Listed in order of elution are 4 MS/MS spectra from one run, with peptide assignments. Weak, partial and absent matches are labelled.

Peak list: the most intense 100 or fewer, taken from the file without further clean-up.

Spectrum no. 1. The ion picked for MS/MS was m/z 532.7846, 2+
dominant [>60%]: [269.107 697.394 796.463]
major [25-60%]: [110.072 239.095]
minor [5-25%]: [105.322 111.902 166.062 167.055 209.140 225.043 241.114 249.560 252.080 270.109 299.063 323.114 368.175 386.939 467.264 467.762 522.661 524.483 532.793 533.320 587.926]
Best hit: MHVQLSTSR[+6.0201] [0.80]
What each peak is:
269.107,b2
796.463,y7
697.394,y6
110.072,imm(H)
467.264,y8^2
368.175,b3
241.114,a2
467.762,y8^2 M+1
270.109,b2 M+1

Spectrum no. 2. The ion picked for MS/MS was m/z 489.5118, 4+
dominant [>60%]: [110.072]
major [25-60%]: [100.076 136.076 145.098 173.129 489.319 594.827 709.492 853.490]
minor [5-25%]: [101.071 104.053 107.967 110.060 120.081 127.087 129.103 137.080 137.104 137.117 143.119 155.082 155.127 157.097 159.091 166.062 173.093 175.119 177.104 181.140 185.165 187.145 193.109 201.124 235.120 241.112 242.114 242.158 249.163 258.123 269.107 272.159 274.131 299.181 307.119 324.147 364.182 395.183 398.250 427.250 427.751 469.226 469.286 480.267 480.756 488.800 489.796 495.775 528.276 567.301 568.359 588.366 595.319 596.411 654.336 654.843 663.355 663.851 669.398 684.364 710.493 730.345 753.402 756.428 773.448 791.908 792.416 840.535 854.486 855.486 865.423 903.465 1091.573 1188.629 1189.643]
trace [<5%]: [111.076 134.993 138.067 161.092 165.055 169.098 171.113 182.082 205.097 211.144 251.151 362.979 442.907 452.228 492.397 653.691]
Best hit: ATSLAWHPTHPSTVAVGSK[+8.0142] [0.99]
Source protein: DNA damage-binding protein 2 (DDB2, Q92466)
What each peak is:
110.072,imm(H)
145.098,a2
853.490,y9
594.827,y12^2
427.250,y9^2
159.091,imm(W)
756.428,y8
173.093,b2
395.183,int. AWH
1188.629,y12
669.398,y7
137.117,y1-H2O
792.416,y15^2 M+1
299.181,y3
427.751,y9^2 M+1
663.851,y13^2 M+1
155.082,b2-H2O
155.127,y1
469.286,y5
791.908,y15^2
398.250,y4
663.355,y13^2
242.158,y2
854.486,y9 M+1
528.276,y15^3
1091.573,y11
855.486,y9 M+2
272.159,int. SLA
495.775,y10^2
568.359,y6
111.076,imm(H) M+1

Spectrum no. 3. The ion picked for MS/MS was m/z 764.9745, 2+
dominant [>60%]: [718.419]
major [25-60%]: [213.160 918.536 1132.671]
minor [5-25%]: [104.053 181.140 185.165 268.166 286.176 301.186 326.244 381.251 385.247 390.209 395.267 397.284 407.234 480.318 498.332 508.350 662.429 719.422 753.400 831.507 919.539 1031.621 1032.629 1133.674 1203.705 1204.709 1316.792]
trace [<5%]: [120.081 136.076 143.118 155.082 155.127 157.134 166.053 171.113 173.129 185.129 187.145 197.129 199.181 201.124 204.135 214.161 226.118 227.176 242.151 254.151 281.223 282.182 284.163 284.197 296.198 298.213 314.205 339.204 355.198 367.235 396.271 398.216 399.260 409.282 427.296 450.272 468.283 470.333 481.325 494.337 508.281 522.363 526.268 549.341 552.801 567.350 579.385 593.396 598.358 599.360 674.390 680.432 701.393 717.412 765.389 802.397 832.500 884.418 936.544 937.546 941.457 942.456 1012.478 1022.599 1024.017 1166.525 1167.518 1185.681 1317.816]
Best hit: VLLATLSIPITPER[+6.0201] [0.99]
Source protein: Eukaryotic translation initiation factor 3 subunit A (EIF3A, Q14152)
What each peak is:
718.419,y6
918.536,y8
213.160,b2
1132.671,y10
719.422,y6 M+1
1203.705,y11
185.165,a2
1031.621,y9
326.244,b3
831.507,y7
919.539,y8 M+1
1133.674,y10 M+1
480.318,b5-H2O
1316.792,y12
181.140,y1
1032.629,y9 M+1
1204.709,y11 M+1
407.234,y3
268.166,int. LAT-H2O
498.332,b5
390.209,y3-NH3
397.284,b4
286.176,int. LAT
508.281,y4
680.432,b7-H2O
201.124,int. LS
227.176,int. LL
701.393,y6-NH3
214.161,b2 M+1
185.129,int. LA
298.213,int. LLA
399.260,int. LLAT
199.181,int. LL-CO
173.129,int. LS-CO
157.134,int. LA-CO
481.325,b5-H2O M+1
470.333,a5

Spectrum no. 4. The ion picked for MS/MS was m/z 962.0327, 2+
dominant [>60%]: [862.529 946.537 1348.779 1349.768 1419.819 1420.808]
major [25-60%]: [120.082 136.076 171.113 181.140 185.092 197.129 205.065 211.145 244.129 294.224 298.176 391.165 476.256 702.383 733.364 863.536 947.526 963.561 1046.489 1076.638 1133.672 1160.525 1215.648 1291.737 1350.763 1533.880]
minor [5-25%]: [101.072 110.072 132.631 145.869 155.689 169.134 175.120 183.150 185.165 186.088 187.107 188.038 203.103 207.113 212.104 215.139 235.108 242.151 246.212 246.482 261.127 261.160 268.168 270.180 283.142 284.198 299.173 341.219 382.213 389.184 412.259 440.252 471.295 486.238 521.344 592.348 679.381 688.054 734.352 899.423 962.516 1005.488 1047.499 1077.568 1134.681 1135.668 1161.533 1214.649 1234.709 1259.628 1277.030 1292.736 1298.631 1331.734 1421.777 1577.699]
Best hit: SVGM[+15.9949]IAGGTGITPMLQVIR[+6.0201] [0.99]
Source protein: NADH-cytochrome b5 reductase 3 (CYB5R3, P00387)
What each peak is:
1348.779,y13
946.537,y8-NH3
1419.819,y14
862.529,y7
391.165,b4
244.129,b3
1133.672,y10
181.140,y1
863.536,y7 M+1
1291.737,y12
294.224,y2
341.219,int. LQV
486.238,b5-H2O
242.151,int. IAG
1292.736,y12 M+1
521.344,y4
440.252,b5-CH4SO
1134.681,y10 M+1
389.184,int. GM[+15.9949]IA
1234.709,y11
186.088,int. AGG
1331.734,y13-NH3
299.173,int. IAGG
187.107,b2
101.072,imm(Q)

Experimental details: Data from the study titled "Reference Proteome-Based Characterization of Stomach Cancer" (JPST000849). Sampled organism(s): Homo sapiens. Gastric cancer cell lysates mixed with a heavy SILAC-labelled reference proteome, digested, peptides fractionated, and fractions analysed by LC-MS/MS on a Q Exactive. Sample conditions: strain: SNU-1; material: cells; health: stomach cancer; fraction: fraction 7. Proteins were cut into peptides with trypsin. The instrument was Q Exactive, and the fragmentation method was HCD.